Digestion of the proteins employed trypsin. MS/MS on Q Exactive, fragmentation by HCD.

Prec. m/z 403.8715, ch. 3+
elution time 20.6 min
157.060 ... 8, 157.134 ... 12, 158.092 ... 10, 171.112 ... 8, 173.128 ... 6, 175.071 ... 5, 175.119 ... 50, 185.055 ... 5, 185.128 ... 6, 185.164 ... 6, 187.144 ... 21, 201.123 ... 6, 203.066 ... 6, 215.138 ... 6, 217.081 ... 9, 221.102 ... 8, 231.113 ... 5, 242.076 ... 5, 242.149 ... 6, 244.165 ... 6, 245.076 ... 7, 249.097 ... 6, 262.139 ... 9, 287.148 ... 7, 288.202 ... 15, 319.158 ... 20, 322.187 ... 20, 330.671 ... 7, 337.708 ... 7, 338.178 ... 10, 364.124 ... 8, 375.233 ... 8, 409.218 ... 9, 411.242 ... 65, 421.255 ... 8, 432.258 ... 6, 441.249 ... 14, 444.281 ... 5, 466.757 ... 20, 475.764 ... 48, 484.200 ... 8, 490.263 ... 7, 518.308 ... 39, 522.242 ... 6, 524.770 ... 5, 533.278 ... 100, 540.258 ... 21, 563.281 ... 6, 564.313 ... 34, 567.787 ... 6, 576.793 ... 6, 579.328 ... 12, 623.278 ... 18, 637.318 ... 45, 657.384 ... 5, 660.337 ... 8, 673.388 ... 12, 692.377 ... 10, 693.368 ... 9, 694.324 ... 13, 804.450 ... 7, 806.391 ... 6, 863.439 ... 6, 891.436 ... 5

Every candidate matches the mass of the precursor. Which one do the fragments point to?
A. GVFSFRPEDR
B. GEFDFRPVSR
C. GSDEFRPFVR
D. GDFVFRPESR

Chosen: C (GSDEFRPFVR).

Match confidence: 0.99
Peak identities:
- 158.09: y(1)-NH3
- 175.07: internal SD-CO
- 175.12: y(1)
- 185.06: internal SD-H2O
- 203.07: internal SD
- 217.08: internal DE-CO
- 242.08: b(3)-H2O
- 245.08: internal DE
- 337.71: y(5)²⁺
- 411.24: y(6)²⁺
- 421.26: y(3)
- 466.76: y(7)-H2O²⁺
- 475.76: y(7)²⁺
- 518.31: y(4)
- 533.28: y(8)²⁺
- 567.79: y(9)-H2O²⁺
- 576.79: y(9)²⁺
- 657.38: y(5)-NH3
- 804.45: y(6)-NH3